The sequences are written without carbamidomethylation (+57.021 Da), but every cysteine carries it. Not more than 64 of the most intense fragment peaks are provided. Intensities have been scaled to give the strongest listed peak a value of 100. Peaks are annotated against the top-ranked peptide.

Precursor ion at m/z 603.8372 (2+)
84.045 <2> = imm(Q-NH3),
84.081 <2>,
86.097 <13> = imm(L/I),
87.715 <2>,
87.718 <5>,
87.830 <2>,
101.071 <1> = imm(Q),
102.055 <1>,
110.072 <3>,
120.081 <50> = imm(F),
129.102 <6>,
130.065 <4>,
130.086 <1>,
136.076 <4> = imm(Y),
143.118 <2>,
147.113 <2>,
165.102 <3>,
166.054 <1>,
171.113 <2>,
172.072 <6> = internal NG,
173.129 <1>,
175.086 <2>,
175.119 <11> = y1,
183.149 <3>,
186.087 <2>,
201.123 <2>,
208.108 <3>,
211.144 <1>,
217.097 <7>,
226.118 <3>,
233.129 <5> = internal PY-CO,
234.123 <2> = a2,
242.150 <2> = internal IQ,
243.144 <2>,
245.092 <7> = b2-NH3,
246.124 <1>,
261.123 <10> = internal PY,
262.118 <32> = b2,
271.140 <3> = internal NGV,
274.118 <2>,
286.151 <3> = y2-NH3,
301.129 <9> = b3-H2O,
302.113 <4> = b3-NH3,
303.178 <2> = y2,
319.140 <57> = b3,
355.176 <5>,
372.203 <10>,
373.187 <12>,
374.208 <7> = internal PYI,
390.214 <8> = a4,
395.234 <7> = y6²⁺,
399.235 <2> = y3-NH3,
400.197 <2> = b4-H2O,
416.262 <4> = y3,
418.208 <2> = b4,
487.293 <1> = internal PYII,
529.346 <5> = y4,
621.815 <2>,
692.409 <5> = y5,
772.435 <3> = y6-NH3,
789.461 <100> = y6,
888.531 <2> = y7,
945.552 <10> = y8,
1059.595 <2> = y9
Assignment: FNGVPYIIQR
How sure: 0.99
PTMs: none | Chemical formula: C57H87N15O14 | Precursor error: +3.4 ppm | Explained intensity: 80% | Cleavages seen: 9 of 9 | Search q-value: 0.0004 | Species: Acetivibrio thermocellus | Precursor neutral mass: 1205.660 Da

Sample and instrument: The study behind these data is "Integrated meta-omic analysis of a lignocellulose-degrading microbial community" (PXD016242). Experimental condition: organism: SEM1b microbial consortium (Ruminiclostridium thermocellum, Coprothermobacter proteolyticus, Methanothermobacter thermautotrophicus and others); material: cells from culture; medium: spruce cellulose medium; time: 38 h. Digestion protease: trypsin. Tandem mass spectra were obtained on Q Exactive by means of HCD fragmentation.